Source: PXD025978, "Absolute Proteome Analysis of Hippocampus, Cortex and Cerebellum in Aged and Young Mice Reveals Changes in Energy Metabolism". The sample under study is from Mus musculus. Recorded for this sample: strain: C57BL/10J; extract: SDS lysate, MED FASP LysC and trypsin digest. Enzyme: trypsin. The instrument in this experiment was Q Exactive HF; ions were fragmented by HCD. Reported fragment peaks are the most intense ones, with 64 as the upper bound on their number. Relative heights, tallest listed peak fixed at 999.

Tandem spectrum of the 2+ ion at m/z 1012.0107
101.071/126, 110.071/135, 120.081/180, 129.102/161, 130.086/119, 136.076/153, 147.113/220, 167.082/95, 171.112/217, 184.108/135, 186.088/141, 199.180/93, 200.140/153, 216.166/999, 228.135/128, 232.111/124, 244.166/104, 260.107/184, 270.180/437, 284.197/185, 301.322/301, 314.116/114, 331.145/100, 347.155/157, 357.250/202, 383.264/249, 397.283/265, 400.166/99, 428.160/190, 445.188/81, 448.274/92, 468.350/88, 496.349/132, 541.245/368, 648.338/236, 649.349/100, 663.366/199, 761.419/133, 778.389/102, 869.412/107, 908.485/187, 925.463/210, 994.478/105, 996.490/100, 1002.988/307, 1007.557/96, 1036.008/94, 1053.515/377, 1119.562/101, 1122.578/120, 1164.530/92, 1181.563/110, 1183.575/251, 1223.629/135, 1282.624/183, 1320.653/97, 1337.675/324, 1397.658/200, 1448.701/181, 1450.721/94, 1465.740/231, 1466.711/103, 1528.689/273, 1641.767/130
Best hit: QMANLQNTDVFICTSPIK - 90%
Modified residues: none
Precursor error: +7.6 ppm
Matched intensity: 37%
Bonds covered: 13 of 17
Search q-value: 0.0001
From protein: 5'(3')-deoxyribonucleotidase, mitochondrial (Nt5m, Q8VCE6)
Location: 109-126
Fragment matches:
101.071 → a1
120.081 → imm F
129.102 → y1-H2O
130.086 → y1-NH3
147.113 → y1
232.111 → a2
260.107 → b2
314.116 → b3-NH3
331.145 → b3
357.250 → y3
428.160 → b4-NH3
445.188 → b4
541.245 → b5-NH3
648.338 → y6
761.419 → y7
908.485 → y8
1002.988 → precursor-H2O 2+
1007.557 → y9
1122.578 → y10
1223.629 → y11
1320.653 → y12-NH3
1337.675 → y12
1448.701 → y13-NH3
1465.740 → y13